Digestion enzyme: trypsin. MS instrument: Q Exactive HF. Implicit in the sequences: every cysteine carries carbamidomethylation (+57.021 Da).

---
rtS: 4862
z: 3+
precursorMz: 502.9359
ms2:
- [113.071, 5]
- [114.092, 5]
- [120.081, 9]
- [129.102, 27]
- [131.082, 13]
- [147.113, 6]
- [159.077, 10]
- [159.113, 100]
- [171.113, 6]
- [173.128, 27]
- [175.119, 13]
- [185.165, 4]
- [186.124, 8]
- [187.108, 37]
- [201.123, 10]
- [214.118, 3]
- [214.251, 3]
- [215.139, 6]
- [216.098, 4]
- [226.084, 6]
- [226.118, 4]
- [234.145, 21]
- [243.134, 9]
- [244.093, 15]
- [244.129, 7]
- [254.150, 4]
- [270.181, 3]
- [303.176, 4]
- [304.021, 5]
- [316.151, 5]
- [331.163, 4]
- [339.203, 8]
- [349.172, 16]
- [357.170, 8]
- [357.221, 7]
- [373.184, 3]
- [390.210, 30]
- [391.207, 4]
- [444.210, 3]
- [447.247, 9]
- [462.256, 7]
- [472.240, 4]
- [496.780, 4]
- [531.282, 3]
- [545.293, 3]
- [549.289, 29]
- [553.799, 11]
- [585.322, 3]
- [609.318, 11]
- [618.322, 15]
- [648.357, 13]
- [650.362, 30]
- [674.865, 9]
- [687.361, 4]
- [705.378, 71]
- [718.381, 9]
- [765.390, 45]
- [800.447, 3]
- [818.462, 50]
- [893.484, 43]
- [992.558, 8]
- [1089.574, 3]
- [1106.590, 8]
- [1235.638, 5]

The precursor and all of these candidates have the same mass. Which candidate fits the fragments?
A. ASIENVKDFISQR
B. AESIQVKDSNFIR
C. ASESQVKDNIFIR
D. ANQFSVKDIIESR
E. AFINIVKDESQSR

Which one? A, ASIENVKDFISQR.

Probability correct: 99%
Peak assignments: imm. F = 120.08 | a2 = 131.08 | b2 = 159.08 | y1 = 175.12 | b3-H2O = 254.15 | y2 = 303.18 | y3-NH3 = 373.18 | y3 = 390.21 | int. SIEN = 444.21 | y7²⁺ = 447.25 | y8²⁺ = 496.78 | y9-NH3²⁺ = 545.29 | y9²⁺ = 553.80 | y10-H2O²⁺ = 609.32 | y10²⁺ = 618.32 | y5 = 650.36 | y11²⁺ = 674.87 | y12²⁺ = 718.38 | y6 = 765.39 | y7 = 893.48 | y8 = 992.56 | y9-NH3 = 1089.57 | y9 = 1106.59 | y10 = 1235.64